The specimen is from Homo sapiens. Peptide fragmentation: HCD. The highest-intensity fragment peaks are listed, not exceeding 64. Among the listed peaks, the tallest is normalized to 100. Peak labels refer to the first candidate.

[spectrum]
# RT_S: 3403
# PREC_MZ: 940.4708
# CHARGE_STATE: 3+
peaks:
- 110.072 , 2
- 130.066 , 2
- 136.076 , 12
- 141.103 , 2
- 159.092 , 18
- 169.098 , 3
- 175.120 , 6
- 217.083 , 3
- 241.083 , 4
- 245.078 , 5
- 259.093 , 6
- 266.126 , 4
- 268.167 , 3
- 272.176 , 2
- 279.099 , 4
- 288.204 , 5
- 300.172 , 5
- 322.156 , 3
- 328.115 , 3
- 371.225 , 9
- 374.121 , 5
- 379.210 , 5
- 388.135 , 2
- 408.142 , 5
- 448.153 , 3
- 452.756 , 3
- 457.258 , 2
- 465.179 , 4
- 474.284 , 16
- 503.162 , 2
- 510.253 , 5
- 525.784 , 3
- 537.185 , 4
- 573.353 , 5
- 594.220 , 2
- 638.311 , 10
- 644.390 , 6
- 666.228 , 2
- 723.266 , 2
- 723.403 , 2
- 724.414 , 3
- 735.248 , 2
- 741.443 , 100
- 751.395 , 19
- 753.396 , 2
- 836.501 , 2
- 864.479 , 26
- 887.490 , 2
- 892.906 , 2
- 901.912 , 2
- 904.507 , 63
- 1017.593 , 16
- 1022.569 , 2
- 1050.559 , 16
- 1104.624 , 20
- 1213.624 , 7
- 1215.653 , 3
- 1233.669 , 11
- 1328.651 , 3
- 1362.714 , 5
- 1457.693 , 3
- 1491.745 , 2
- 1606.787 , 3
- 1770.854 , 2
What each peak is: 175.120: y1 +R; 288.204: y2 +L; 474.284: y3 +W; 573.353: y4 +V; 644.390: y5 +A; 741.443: y6 +P; 371.225: y6 2+; 904.507: y7 +Y; 452.756: y7 2+; 1017.593: y8 +L; 1104.624: y9 +S; 1233.669: y10 +E; 1362.714: y11 +E; 1491.745: y12 +E; 1606.787: y13 +D; 266.126: b3 +GAH; 379.210: b4 +L; 510.253: b5 +M; 638.311: b6 +Q; 751.395: b7 +I; 864.479: b8 +L; 1050.559: b9 +W; 525.784: b9 2+; 1213.624: b10 +Y; 1328.651: b11 +D; 1457.693: b12 +E; 901.912: b15 2+ +EES; 457.258: y3-NH3; 724.414: y6-NH3; 1215.653: y10-H2O; 892.906: b15-H2O 2+; 723.403: a7; 1022.569: a9; 141.103: PA-CO internal; 169.098: PA internal; 217.083: ES internal; 241.083: EE-H2O internal; 245.078: DE internal; 259.093: EE internal; 268.167: PAV internal; 272.176: LW-CO internal; 279.099: YD internal; 300.172: LW internal; 374.121: DEE internal; 388.135: EEE internal; 408.142: YDE internal; 465.179: WYD internal; 503.162: DEEE internal; 537.185: YDEE internal; 594.220: WYDE internal; 110.072: imm. H; 136.076: imm. Y; 159.092: imm. W
Peptide call: GAHLMQILWYDEEESLYPAVWLR (99%)
Molecular formula: C132H191N31O36S; Explained intensity: 95%; Bonds covered: 20 of 22; Protein match: Gamma-butyrobetaine dioxygenase (BBOX1, O75936); Position in protein: 13-35; Organism: Homo sapiens; Observed mass: 2818.391 Da